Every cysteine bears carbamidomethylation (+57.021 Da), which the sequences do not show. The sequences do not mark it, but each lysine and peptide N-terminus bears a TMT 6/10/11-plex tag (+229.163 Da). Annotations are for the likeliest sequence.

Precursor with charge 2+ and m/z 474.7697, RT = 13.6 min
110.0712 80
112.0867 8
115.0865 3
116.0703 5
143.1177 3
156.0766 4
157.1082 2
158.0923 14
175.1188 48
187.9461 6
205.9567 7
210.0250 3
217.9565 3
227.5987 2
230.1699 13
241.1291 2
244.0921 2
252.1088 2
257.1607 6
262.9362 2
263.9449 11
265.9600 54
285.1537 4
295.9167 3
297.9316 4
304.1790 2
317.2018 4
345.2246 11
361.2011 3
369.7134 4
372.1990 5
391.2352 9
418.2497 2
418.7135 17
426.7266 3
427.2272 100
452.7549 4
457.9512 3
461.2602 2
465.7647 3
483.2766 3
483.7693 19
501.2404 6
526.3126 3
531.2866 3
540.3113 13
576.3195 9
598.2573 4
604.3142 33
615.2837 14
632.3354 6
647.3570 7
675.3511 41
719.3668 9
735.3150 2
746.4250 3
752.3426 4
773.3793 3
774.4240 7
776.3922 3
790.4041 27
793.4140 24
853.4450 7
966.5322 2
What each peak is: y(1) +R = 175.1188, y(3) +AV = 345.2246, y(5) +GE = 531.2866, y(6) +T = 632.3354, b(1) +S = 317.2018, b(2) +T = 418.2497, b(4) +GE = 604.3142, b(5) +A = 675.3511, b(6) +V = 774.4240, y(1)-H2O = 157.1082, y(1)-NH3 = 158.0923, y(2)-NH3 = 257.1607, a(4) = 576.3195, a(5) = 647.3570, a(6) = 746.4250, precursor-H2O++ = 465.7647, imm. R-NH3 = 112.0867, cleaved tag = 230.1699
Top hit: STGEAVR (confident, 98%)
Formula: C36[13C]4H70N11[15N]O14; Intensity explained: 31%; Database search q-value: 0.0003; From protein: T-complex protein 1 subunit alpha (Tcp1, P11983); Residues: 12-18

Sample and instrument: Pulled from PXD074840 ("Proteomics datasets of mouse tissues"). Material from Mus musculus was analysed. Sample conditions: strain: C57BL/6N; sex: male and female mixed in TMT set. The enzyme used for digestion was trypsin. Spectra were acquired by HCD fragmentation; the instrument was Orbitrap Exploris 240.